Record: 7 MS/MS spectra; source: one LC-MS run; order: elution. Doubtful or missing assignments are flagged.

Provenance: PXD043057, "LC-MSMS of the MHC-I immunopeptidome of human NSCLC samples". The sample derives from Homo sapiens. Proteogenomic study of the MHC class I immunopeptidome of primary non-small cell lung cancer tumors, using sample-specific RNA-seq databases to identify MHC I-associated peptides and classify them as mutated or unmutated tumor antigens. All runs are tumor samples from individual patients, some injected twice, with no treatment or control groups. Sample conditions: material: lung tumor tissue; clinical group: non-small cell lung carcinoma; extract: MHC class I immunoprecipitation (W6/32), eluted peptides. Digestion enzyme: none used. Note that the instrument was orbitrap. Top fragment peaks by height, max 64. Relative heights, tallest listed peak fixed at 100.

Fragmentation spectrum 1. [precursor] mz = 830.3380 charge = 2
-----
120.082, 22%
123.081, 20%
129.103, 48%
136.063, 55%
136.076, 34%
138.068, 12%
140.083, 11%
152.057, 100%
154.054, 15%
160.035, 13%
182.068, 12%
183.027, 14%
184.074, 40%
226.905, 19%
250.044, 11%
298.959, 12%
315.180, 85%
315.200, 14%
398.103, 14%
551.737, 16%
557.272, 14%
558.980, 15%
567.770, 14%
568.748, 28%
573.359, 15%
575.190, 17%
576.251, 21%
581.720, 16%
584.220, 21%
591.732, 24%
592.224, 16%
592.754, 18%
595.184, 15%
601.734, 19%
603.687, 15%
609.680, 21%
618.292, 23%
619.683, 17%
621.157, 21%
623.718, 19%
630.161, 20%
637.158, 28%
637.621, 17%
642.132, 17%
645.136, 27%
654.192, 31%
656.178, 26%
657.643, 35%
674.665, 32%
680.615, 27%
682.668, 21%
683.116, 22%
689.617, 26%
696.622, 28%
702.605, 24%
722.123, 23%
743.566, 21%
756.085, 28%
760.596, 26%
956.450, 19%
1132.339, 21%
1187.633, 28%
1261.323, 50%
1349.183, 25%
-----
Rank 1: unassigned
Observed mass: 1658.661 Da

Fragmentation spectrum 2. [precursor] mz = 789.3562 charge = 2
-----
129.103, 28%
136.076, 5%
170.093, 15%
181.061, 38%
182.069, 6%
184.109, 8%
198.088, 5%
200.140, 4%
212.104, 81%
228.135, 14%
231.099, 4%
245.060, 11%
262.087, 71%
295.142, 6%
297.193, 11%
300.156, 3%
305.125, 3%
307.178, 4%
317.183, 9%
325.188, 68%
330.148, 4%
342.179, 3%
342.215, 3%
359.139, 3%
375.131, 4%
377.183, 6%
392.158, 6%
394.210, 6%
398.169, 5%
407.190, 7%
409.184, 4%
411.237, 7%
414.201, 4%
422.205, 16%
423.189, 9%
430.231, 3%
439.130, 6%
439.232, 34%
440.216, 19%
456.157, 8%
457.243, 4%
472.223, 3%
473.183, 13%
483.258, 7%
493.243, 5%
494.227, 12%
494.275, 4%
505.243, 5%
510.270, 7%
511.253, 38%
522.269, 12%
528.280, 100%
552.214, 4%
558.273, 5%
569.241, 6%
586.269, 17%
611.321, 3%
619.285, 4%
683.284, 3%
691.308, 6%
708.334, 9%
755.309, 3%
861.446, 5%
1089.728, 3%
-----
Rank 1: none found
Observed mass: 1576.698 Da

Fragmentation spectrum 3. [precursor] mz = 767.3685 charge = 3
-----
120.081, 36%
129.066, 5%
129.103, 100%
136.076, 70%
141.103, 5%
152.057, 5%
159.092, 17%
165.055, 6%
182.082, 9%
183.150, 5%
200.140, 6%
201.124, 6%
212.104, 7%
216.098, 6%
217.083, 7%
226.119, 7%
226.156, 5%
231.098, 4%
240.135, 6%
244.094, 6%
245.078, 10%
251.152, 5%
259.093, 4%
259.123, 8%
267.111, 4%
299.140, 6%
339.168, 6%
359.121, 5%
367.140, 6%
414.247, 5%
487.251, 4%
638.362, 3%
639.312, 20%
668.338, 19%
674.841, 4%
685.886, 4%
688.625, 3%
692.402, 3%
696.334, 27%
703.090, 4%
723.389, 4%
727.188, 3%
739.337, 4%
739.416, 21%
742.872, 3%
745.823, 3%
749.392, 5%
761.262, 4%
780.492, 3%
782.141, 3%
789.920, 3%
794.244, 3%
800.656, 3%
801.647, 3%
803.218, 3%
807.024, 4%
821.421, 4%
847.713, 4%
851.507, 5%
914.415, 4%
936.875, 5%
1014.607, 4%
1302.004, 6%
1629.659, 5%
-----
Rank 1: unidentified
Observed mass: 2299.084 Da

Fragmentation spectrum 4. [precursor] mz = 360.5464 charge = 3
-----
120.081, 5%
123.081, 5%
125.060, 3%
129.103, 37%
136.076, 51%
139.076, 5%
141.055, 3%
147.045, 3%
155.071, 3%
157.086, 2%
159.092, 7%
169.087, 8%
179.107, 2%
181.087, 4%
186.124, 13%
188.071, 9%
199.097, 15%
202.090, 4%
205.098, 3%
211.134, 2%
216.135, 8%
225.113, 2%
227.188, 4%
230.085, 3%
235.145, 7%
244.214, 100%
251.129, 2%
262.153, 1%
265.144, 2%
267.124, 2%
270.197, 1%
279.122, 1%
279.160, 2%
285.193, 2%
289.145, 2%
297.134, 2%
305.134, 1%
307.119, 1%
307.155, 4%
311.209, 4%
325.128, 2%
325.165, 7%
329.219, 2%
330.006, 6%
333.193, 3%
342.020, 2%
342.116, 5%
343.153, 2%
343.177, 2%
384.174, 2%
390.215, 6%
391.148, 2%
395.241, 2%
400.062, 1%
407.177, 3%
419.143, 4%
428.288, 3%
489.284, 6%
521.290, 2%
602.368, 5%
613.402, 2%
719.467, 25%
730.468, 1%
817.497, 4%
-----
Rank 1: YVSKIVGKW
Confidence in the match: confident
Modified residues: none; Matched intensity: 24%; Backbone bonds with an ion: 7 of 8; Observed mass: 1078.617 Da
Ions assigned:
- imm Y, 136.076
- imm W, 159.092
- y1, 205.098
- a2, 235.145
- VGK internal, 285.193
- SKI-H2O internal, 311.209
- SKI internal, 329.219
- y2, 333.193
- y3, 390.215
- VSKI internal, 428.288
- y4, 489.284
- y5, 602.368
- y6, 730.468
- y7, 817.497

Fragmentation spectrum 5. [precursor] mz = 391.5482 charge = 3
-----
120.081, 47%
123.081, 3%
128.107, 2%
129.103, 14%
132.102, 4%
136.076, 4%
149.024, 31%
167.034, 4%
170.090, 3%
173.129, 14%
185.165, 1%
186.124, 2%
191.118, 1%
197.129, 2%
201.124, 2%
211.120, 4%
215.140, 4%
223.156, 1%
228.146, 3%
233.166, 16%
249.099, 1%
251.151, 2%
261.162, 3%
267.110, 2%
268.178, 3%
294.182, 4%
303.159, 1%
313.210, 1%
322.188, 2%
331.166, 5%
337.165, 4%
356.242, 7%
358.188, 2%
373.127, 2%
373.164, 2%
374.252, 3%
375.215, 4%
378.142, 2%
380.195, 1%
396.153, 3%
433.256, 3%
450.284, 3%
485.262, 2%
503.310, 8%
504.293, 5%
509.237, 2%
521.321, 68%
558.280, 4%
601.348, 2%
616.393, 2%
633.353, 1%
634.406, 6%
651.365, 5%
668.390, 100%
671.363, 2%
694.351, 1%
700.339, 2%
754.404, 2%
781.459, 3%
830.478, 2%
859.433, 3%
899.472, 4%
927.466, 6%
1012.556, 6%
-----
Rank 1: unknown
Observed mass: 1171.623 Da

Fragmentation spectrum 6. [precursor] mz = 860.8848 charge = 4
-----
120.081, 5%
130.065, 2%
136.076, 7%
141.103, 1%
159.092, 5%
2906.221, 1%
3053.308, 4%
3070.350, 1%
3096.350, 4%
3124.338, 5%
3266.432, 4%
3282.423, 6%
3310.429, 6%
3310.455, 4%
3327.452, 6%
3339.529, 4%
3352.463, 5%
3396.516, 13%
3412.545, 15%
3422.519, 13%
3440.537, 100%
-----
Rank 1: no confident match
Observed mass: 3439.510 Da

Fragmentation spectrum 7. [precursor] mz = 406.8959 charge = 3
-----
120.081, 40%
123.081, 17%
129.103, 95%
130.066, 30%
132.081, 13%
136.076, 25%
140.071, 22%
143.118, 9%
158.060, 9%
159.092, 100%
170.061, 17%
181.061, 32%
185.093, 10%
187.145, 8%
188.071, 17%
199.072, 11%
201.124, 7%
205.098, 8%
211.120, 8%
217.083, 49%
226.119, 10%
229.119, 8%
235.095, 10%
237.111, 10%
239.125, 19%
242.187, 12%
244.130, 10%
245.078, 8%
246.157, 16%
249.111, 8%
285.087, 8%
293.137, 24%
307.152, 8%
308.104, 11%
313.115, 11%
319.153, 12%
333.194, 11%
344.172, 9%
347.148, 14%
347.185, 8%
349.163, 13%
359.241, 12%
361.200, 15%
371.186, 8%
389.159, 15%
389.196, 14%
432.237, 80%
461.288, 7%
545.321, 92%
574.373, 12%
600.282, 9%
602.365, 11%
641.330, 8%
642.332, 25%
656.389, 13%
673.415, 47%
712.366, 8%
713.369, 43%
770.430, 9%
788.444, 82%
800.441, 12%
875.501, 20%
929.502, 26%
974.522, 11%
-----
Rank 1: ETLDSVLKKW
Confidence in the match: confident
Modified residues: none; Matched intensity: 19%; Backbone bonds with an ion: 6 of 9; Observed mass: 1217.666 Da
Ions assigned:
- imm W, 159.092
- y1, 205.098
- y2, 333.194
- y3, 461.288
- y9(2+), 545.321
- y4, 574.373
- y7, 875.501